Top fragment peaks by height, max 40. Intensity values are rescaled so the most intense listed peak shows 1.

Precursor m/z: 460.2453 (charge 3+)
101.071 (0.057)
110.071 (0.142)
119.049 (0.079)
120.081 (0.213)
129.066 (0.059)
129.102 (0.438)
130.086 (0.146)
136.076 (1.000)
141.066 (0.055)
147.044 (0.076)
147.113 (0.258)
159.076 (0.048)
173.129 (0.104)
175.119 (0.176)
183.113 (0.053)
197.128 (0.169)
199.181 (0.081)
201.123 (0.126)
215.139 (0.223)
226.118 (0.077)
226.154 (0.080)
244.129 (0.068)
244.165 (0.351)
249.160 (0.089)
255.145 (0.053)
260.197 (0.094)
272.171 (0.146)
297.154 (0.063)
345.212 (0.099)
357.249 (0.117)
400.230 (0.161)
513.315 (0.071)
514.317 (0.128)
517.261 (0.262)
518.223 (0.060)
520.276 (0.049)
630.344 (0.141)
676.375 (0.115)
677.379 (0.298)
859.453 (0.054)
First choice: YDKLTQLGDTPK
Conf.: 0.99
Mods: none
Theoretical neutral mass: 1377.7140 Da
Precursor mass error: +0.1 ppm
Order taken from the database: Y1-L4, T5-Q6, G8-D9
Interpreted peaks: {"136.076": "immonium Y", "129.102": "y1-18", "244.165": "y2", "517.261": "y5", "147.113": "y1", "130.086": "y1-17", "630.344": "y6", "345.212": "y3", "226.154": "y2-18", "101.071": "immonium Q", "859.453": "y8", "520.276": "b4"}

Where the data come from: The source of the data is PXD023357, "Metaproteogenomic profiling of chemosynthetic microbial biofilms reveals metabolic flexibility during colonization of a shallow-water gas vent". Sample conditions: organism: microbial mat metagenome (Epsilon- and Gammaproteobacteria); material: filamentous microbial biofilm; setting: shallow-water marine gas vent, about 3 m depth; extract: total protein, Laemmli buffer and urea, in-gel trypsin digest; method: label-free nanoLC-MS/MS, C18, Q Exactive HF, data-dependent acquisition. Cleavage enzyme: trypsin.